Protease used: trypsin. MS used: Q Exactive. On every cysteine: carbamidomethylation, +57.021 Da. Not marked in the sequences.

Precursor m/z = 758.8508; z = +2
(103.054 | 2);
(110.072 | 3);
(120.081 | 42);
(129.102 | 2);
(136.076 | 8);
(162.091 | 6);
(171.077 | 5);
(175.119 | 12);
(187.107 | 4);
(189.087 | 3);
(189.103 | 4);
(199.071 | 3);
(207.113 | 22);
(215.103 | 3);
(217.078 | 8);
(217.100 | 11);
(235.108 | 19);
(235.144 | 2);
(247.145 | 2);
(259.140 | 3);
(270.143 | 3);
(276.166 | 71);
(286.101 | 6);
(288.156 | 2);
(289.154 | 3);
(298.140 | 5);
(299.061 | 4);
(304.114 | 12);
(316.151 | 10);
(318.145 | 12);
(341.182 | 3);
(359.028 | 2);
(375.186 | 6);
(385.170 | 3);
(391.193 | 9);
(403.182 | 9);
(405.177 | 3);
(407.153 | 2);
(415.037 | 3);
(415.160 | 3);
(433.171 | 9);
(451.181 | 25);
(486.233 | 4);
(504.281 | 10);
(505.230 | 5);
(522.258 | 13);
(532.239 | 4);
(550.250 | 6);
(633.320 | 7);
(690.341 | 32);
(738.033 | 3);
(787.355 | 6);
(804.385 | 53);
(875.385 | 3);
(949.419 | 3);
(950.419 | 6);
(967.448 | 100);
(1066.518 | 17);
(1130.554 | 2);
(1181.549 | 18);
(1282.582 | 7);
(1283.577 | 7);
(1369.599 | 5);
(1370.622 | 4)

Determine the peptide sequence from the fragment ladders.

The precursor, m/z 758.8508 with charge state 2+, has neutral mass 1515.687 Da.

y series, C-terminal end first, starting from the mass of water plus a proton (19.018):
y1 175.119: +156.101 = R
y2 276.166: +101.047 = T
y3 391.193: +115.027 = D
y4 504.281: +113.088 = L/I
y5 633.320: +129.039 = E
y6 690.341: +57.021 = G
y7 804.385: +114.044 = N
y8 967.448: +163.063 = Y
y9 1066.518: +99.070 = V
y10 1181.549: +115.031 = D
y11 1282.582: +101.033 = T
Final y -> MH+: 234.11 = a gap that could be A + Y, or F + S, or H + P

b ions in order from the N-terminus, measured from a proton (1.007):
b2 235.108: +234.101 = a gap that could be A + Y, or F + S, or H + P
b4 451.181: +216.073 = a gap that could be D + T, or E + S
b5 550.250: +99.069 = V

Putting the steps together: {234.101}TDVYNGELDTR. This is not a full sequence. L = Leu or Ile.

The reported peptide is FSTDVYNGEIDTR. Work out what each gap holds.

234.101 Da is FS, whose residues add up to 234.100.
Calculated mass 1515.684 Da; observed 1515.687 Da.

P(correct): 99%
Explained peaks:
175.119	y1
276.166	y2
391.193	y3
504.281	y4
633.320	y5
690.341	y6
804.385	y7
967.448	y8
1066.518	y9
1181.549	y10
1282.582	y11
235.108	b2
451.181	b4
550.250	b5
259.140	y2-17
787.355	y7-17
950.419	y8-17
217.100	b2-18
318.145	b3-18
433.171	b4-18
532.239	b5-18
207.113	a2
522.258	a5
171.077	ST-18 internal
187.107	DV-28 internal
189.087	ST internal
215.103	DV internal
286.101	STD-18 internal
298.140	TDV-18 internal
304.114	STD internal
316.151	TDV internal
403.182	STDV internal
120.081	F immonium
136.076	Y immonium
1283.577	y11 iso1